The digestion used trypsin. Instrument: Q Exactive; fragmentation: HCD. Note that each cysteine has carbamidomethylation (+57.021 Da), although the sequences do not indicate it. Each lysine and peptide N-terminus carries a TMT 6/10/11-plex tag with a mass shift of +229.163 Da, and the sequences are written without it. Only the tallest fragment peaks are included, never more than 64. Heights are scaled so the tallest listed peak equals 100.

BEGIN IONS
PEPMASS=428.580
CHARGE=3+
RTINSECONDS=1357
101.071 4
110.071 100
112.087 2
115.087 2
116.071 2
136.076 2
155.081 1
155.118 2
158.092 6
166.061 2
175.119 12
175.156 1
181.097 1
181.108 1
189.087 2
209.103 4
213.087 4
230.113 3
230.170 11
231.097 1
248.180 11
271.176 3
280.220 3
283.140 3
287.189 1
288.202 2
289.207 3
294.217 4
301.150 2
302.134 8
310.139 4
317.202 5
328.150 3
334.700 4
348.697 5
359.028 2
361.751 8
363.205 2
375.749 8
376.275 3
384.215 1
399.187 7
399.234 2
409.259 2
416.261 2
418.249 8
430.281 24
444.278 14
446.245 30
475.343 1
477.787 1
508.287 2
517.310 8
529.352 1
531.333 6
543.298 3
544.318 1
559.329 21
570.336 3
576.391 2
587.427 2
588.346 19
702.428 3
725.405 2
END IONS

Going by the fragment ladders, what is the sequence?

Precursor: m/z 428.580; charge: 3+; neutral mass: 1282.718 Da.

y-ion ladder, read starting at the C-terminus, from H2O plus a proton (19.018):
y1 175.119: +156.101 = R
y2 288.202: +113.083 = L/I
y3 416.261: +128.059 = Q
y4 517.310: +101.049 = T
y5 588.346: +71.036 = A
y6 725.405: +137.059 = H
Last y ion to whole peptide (MH+): 558.32 = an unresolved gap

b ions in order from the N-terminus, measured from a proton (1.007):
b1 317.202: +316.195 = S with the terminal +229.16
b2 446.245: +129.043 = E
b3 559.329: +113.084 = L/I

Assigned peptide SELHATQLR, theoretical mass 1282.720 Da. Telling L from I takes more than these masses.

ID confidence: 99%
Assigned peaks:
- 110.071: immonium H
- 446.245: b2
- 559.329: b3
- 588.346: y5
- 175.119: y1
- 230.170: whole tag
- 517.310: y4
- 418.249: a2
- 531.333: a3
- 158.092: y1-NH3
- 348.697: b4²⁺
- 317.202: b1
- 101.071: immonium Q
- 209.103: int(HA)
- 271.176: y2-NH3
- 570.336: y5-H2O
- 289.207: a1
- 230.113: int(TQ)
- 283.140: int(ATQ-H2O)
- 112.087: immonium R-NH3
- 725.405: y6
- 363.205: y6²⁺
- 416.261: y3
- 288.202: y2
- 301.150: int(ATQ)
- 399.234: y3-NH3
- 384.215: b5²⁺
- 181.108: int(HA-CO)